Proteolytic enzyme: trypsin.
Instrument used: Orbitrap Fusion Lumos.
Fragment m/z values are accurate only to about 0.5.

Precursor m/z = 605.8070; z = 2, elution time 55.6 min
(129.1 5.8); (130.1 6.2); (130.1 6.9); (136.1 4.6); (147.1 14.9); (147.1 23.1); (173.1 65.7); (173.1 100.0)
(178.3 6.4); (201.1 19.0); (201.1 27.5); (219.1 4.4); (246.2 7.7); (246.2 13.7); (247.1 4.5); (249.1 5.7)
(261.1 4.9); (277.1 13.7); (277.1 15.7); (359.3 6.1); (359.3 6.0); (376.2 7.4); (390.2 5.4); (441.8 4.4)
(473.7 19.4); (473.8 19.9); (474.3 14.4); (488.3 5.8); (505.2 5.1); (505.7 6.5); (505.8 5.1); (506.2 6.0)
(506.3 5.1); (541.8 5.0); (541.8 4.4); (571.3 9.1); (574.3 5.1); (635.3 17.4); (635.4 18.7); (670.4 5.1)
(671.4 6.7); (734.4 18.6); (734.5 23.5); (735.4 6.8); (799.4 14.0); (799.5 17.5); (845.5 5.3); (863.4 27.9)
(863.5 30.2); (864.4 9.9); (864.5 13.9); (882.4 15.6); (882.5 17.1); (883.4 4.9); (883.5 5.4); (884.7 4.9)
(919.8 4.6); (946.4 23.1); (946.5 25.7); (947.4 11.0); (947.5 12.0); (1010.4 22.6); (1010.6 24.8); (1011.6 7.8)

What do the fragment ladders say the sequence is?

Precursor at m/z 605.8070 and 2+, hence neutral mass 1209.599 Da.

For the y series, read from the C-terminus and start from water plus a proton (19.018):
y1 147.1: +128.1 = K/Q
y2 246.2: +99.1 = V
y3 359.3: +113.1 = L/I
y4 488.3: +129.0 = E
y5 635.4: +147.1 = a mass that would fit F, or M(+15.99)
y6 734.5: +99.1 = V
y7 863.5: +129.0 = E
y8 1010.6: +147.1 = a mass that would fit F, or M(+15.99)
From the last y ion up to MH+: 200.0 = perhaps A + E, or L/I + S, or T + V (order unknown)

So far the sequence reads [200.0][147.1]EV[147.1]ELV(K/Q), with masses in place of the unread parts. Any L could be I.

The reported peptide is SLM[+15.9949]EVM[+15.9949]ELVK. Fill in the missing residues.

Gap 200.0 -> SL (200.116)
Gap 147.1 -> M[+15.9949] (147.035)
Gap 147.1 -> M[+15.9949] (147.035)
Calculated mass 1209.598 Da; observed 1209.599 Da.

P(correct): 99%
Assignments:
mz,ion
147.1,y1 +K
246.2,y2 +V
359.3,y3 +L
488.3,y4 +E
635.4,y5 +M[+15.9949]
734.5,y6 +V
863.5,y7 +E
1010.6,y8 +M[+15.9949]
505.7,y8++
201.1,b2 +SL
129.1,y1-H2O
130.1,y1-NH3
845.5,y7-H2O
173.1,a2
735.4,y6 isotope
864.4,y7 isotope
1011.6,y8 isotope